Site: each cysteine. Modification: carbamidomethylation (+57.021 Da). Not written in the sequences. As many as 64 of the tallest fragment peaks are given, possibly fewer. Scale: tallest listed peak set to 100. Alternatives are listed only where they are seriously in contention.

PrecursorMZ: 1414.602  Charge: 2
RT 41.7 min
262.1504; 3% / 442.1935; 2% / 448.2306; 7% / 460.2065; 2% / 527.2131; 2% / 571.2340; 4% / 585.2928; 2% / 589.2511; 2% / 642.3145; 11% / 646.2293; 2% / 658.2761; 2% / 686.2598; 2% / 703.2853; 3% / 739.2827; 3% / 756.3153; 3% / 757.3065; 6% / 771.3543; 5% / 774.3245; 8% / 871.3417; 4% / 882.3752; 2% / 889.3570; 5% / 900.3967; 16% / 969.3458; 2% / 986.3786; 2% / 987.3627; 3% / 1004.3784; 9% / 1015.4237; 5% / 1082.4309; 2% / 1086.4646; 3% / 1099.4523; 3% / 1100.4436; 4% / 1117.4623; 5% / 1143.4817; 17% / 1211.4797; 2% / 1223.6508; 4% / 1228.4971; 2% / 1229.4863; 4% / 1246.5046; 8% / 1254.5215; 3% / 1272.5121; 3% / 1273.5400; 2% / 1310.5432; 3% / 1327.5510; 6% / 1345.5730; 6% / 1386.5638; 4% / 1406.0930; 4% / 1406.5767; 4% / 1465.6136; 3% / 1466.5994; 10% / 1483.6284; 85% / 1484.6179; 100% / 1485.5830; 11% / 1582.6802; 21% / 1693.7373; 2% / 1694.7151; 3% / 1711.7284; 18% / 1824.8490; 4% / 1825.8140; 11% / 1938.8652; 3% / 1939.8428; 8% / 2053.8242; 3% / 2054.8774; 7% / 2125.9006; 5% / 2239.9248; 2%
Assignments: y13 1483.6284; y14 1582.6802; y15 1711.7284; y10 1143.4817; y7 900.3967; y5 642.3145; y13-NH3 1466.5994; b10 1004.3784; b12 1246.5046; b8 774.3245; y17 1939.8428; y18 2054.8774; y3 448.2306; b8-NH3 757.3065; b13 1345.5730; b25^2+ 1327.5510; y8 1015.4237; b11 1117.4623; y6 771.3543; y19 2125.9006; b9 889.3570; b6-H2O 571.2340; y16 1824.8490; b12-NH3 1229.4863; b11-NH3 1100.4436; b9-H2O 871.3417; prec-NH3^2+ 1406.0930; y12 1386.5638; b10-NH3 987.3627; y2 262.1504; b8-H2O 756.3153; y15-NH3 1694.7151; b11-H2O 1099.4523; y13-H2O 1465.6136; y11-H2O 1254.5215; y11 1272.5121; y9 1086.4646; b7 703.2853; b7-NH3 686.2598; b6 589.2511; y4 585.2928; b5-H2O 442.1935; b12-H2O 1228.4971; y20 2239.9248; y15-H2O 1693.7373; b10-H2O 986.3786; y7-H2O 882.3752; b5 460.2065
Matches:
1) SAAETENADDIEVPNEGADEEGHWSR: 0.99
Modifications: none
Formula: C115H170N34O50
Theoretical neutral mass: 2827.1805 Da
Matched intensity: 69%
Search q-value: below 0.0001
Species: Sordaria macrospora
Measured neutral mass: 2827.189 Da
Residues whose order the peaks leave open: S1-T5

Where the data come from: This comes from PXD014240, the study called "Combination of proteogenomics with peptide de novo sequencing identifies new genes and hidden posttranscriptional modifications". Sample organism: Sordaria macrospora. Sample details: strain: R19027 (wild type); genotype: wild type; genome: PRJNA391581; material: mycelium; time: 7 days; medium: BMM liquid medium; method: trypsin digestion, pH 8. Digestion: trypsin.